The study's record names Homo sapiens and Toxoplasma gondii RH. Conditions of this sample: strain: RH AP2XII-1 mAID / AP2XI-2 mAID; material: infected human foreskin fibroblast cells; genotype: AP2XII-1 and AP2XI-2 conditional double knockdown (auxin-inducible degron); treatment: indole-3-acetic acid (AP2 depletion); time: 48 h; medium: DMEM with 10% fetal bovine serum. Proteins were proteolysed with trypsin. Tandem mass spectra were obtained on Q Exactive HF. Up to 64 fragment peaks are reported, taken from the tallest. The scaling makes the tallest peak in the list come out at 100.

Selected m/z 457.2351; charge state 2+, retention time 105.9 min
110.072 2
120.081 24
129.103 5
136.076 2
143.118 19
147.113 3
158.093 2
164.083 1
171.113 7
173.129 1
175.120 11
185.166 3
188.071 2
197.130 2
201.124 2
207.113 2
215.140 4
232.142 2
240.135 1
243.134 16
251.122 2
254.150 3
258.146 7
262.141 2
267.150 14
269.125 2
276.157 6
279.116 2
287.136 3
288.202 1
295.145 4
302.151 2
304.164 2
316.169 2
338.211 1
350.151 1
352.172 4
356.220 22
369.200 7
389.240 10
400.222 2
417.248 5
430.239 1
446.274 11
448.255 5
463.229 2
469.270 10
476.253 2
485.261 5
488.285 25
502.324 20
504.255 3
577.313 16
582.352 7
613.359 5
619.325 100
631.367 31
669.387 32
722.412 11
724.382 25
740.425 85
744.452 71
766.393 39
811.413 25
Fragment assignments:
  175.120 y1
  304.164 y2
  417.248 y3
  488.285 y4
  619.325 y5
  766.393 y6
  295.145 b2
  158.093 y1-NH3
  287.136 y2-NH3
  400.222 y3-NH3
  267.150 a2
  316.169 MAI internal
  120.081 Imm-F
Proposed sequence: FFMAIER (0.99)
Formula: C43H64N10O10S
Calculated mass: 912.4528 Da
Intensity explained: 31%
Cleavages seen: 6 of 6
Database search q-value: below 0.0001